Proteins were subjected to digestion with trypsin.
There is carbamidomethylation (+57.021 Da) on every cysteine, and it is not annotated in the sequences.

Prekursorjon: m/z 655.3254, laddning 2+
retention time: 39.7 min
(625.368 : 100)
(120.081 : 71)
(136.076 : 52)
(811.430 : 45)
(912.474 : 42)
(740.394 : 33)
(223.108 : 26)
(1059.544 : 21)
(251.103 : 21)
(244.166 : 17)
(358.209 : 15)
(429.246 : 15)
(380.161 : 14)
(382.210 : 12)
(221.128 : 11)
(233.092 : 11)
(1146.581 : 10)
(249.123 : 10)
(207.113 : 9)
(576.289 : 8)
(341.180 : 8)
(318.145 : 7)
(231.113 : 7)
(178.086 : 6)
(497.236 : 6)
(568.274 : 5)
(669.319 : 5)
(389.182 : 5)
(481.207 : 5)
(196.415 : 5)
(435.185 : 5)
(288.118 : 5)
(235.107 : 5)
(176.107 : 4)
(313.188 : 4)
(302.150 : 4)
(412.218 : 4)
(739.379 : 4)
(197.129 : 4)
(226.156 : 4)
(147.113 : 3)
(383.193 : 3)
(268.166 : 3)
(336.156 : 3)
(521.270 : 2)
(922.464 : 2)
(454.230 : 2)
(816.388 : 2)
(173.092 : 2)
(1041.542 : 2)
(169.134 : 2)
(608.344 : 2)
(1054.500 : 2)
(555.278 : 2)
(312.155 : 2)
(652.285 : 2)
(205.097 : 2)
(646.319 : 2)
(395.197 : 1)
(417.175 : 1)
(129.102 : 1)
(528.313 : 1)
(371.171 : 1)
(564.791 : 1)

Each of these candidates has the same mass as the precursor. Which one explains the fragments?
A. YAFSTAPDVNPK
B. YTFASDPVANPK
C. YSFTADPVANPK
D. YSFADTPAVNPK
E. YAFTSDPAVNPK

C, that is, YSFTADPVANPK.

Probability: 0.99
Fragment matches:
m/z 120.081: immonium F
m/z 129.102: y1-H2O
m/z 136.076: immonium Y
m/z 147.113: y1
m/z 169.134: int. PV-CO
m/z 173.092: int. TA
m/z 197.129: int. PV
m/z 207.113: int. SF-CO
m/z 221.128: int. FT-CO
m/z 223.108: a2
m/z 226.156: y2-H2O
m/z 231.113: int. FT-H2O
m/z 233.092: b2-H2O
m/z 235.107: int. SF
m/z 244.166: y2
m/z 249.123: int. FT
m/z 251.103: b2
m/z 268.166: int. PVA
m/z 288.118: int. TAD
m/z 312.155: int. DPV
m/z 313.188: y6++
m/z 318.145: int. SFT-H2O
m/z 336.156: int. SFT
m/z 341.180: y3-NH3
m/z 358.209: y3
m/z 380.161: b3-H2O
m/z 382.210: int. PVAN
m/z 383.193: int. ADPV
m/z 412.218: y4-NH3
m/z 429.246: y4
m/z 435.185: int. FTAD
m/z 481.207: b4-H2O
m/z 521.270: y10-H2O++
m/z 528.313: y5
m/z 564.791: y11-H2O++
m/z 608.344: y6-NH3
m/z 625.368: y6
m/z 646.319: precursor-H2O++
m/z 740.394: y7
m/z 811.430: y8
m/z 912.474: y9
m/z 1041.542: y10-H2O
m/z 1059.544: y10
m/z 1146.581: y11